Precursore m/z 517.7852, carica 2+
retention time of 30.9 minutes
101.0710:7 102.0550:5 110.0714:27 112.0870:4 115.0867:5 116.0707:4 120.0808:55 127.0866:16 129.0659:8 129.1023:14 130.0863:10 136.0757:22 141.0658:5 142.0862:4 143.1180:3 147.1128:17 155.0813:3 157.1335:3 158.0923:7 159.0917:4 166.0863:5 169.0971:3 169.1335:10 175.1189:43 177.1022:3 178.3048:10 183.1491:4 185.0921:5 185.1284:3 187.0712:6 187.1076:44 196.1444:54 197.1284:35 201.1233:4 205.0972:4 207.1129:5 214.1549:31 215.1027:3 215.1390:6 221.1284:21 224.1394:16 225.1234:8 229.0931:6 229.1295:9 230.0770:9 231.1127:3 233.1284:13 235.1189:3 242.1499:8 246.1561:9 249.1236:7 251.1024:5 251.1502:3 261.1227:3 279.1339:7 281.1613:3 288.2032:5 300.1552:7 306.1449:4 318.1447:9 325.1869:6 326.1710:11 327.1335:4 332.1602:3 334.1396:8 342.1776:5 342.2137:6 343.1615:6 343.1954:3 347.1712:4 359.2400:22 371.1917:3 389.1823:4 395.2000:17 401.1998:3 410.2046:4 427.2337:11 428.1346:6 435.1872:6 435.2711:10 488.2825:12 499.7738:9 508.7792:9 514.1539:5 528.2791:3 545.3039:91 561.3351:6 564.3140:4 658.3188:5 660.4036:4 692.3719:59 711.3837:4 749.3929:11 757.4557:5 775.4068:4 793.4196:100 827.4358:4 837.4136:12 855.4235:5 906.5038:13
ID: QLTFGEIAR
Estimated probability: 0.99
Runners-up: nothing close
Modified residues: none
Calculated monoisotopic mass: 1033.5556 Da
Backbone bonds with an ion: 8 of 8
Species: Scylla paramamosain
Measured neutral mass: 1033.556 Da
Residues whose order the peaks leave open: none
Matched peaks: y1 (175.1189); y2 (246.1561); y3 (359.2400); y4 (488.2825); y5 (545.3039); y6 (692.3719); y7 (793.4196); y8 (906.5038); b2 (242.1499); b3 (343.1954); y1-NH3 (158.0923); y2-NH3 (229.1295); y3-NH3 (342.2137); y5-NH3 (528.2791); y7-H2O (775.4068); b2-H2O (224.1394); b2-NH3 (225.1234); b3-H2O (325.1869); b3-NH3 (326.1710); b6-H2O (658.3188); a1 (101.0710); a2 (214.1549); precursor-H2O 2+ (508.7792); internal IA-CO (157.1335); internal FG-CO (177.1022); internal IA (185.1284); internal GE (187.0712); internal LT-H2O (197.1284); internal FG (205.0972); internal LT (215.1390); internal TF-CO (221.1284); internal TF-H2O (231.1127); internal TF (249.1236); internal GEI (300.1552); internal TFG (306.1449); internal FGE (334.1396); internal GEIA (371.1917); internal TFGE (435.1872); imm. E (102.0550); imm. R-NH3 (112.0870); imm. F (120.0808)

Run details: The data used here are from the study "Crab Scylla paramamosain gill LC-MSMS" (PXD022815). Organism(s): Scylla paramamosain. Cleavage enzyme: trypsin. Instrument: Orbitrap Fusion Lumos, HCD.